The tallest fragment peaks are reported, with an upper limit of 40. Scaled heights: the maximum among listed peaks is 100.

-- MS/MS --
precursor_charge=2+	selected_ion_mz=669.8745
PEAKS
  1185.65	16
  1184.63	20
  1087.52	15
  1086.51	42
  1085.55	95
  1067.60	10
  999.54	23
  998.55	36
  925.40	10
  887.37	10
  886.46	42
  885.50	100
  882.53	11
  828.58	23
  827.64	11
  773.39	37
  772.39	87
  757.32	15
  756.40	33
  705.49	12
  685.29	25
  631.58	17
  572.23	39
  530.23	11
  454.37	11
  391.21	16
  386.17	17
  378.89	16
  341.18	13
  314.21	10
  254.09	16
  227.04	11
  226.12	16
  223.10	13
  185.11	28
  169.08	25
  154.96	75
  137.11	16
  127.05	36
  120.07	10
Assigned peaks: 185.11 = y1+; 386.17 = y3+; 572.23 = y4+; 685.29 = y5+; 772.39 = y6+; 885.50 = y7+; 998.55 = y8+; 1085.55 = y9+; 1184.63 = y10+; 154.96 = b2+; 254.09 = b3+; 341.18 = b4+; 454.37 = b5+; 1067.60 = y9-H2O+; 137.11 = b2-H2O+; 127.05 = a2+; 226.12 = a3+; 773.39 = y6+ iso1; 886.46 = y7+ iso1; 999.54 = y8+ iso1; 1086.51 = y9+ iso1; 1185.65 = y10+ iso1
Best hit: GPVSLLSLWSNR(+10) 0.99
Mods: a heavy SILAC label on R12 | Theoretical neutral mass: 1337.7331 Da | Mass error: +1.0 ppm | Matched intensity: 75% | Backbone bonds with an ion: 9 of 11 | Protein: Integrator complex subunit 13 (INTS13, Q9NVM9) | Location: 649-660 | Taxon: Homo sapiens | Precursor neutral mass: 1337.734 Da | Stretches of unproven order: G1-P2, S10-N11

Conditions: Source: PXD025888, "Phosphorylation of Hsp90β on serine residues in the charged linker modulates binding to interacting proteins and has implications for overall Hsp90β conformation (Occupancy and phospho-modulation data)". The sample comes from Homo sapiens. Run on Orbitrap Fusion. MS2 resolution: low (0.5 m/z tolerance).